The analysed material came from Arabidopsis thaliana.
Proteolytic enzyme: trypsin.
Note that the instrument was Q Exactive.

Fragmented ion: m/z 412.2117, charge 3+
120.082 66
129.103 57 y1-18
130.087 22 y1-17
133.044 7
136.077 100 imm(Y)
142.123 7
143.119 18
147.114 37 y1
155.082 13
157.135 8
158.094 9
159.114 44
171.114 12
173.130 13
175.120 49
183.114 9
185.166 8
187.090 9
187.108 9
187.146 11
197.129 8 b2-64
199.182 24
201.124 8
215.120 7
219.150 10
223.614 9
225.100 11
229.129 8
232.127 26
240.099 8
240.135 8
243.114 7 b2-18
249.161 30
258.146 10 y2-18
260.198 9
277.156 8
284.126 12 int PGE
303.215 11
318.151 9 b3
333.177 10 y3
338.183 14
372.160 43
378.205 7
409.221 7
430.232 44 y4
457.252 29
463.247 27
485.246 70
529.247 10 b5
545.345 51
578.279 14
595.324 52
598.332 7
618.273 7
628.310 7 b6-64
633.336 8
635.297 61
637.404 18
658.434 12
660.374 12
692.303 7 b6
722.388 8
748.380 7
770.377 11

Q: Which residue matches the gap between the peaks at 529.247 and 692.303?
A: Difference 163.056, in line with tyrosine (Y) (residue mass 163.063).

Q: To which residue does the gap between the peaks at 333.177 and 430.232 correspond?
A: The gap is 97.055, which matches proline (P), residue mass 97.053.

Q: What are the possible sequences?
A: IM[+15.9949]GPNYIPGEK
Reliability: confident

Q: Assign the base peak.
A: m/z 136.077 is identified as imm(Y), representing the immonium ion of tyrosine.

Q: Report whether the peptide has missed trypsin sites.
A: No missed sites.

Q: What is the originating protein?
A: Elongation factor 2 (LOS1, Q9ASR1), residues 411 to 421.

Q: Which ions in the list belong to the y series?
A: y1, y3 and y4.